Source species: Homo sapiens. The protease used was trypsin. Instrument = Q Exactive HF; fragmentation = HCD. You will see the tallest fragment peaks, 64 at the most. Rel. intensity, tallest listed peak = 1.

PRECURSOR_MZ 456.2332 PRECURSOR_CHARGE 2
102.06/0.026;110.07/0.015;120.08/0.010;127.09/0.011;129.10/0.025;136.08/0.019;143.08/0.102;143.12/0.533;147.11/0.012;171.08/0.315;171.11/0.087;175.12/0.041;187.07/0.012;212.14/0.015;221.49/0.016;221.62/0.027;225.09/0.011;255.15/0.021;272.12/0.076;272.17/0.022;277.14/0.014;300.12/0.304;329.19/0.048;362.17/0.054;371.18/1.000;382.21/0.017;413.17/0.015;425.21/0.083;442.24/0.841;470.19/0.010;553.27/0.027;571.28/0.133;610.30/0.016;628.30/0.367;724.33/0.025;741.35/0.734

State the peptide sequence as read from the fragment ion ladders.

Precursor (2+) at m/z 456.2332: neutral mass 910.452 Da.

y series from the C-terminal end, starting value H2O + H+ (19.018):
y1 175.12: +156.10 = R
y2 272.17: +97.05 = P
y3 329.19: +57.02 = G
y4 442.24: +113.05 = P(+15.99)
y5 571.28: +129.04 = E
y6 628.30: +57.02 = G
y7 741.35: +113.05 = P(+15.99)
Taking the last y ion from MH+ leaves 170.11 = tentatively A + V, or G + L/I, order unknown

Sequence with mass gaps: {170.11}P[+15.9949]GEP[+15.9949]GPR.

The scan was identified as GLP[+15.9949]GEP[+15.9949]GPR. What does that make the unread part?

170.11 = GL (calculated 170.106)
The whole peptide comes to 910.451 Da, against 910.452 measured.

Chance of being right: 90%
Peak assignments:
imm. E 102.06
int. P[+15.9949]G-CO 143.08
a2+ 143.12
int. P[+15.9949]G 171.08
b2+ 171.11
y1+ 175.12
int. GE 187.07
y4++ 221.62
y2-NH3+ 255.15
y2+ 272.17
y5-H2O++ 277.14
int. P[+15.9949]GE 300.12
y3+ 329.19
y7-H2O++ 362.17
y7++ 371.18
int. P[+15.9949]GEP[+15.9949] 413.17
y4-NH3+ 425.21
y4+ 442.24
int. P[+15.9949]GEP[+15.9949]G 470.19
y5-H2O+ 553.27
y5+ 571.28
y6-H2O+ 610.30
y6+ 628.30
y7-NH3+ 724.33
y7+ 741.35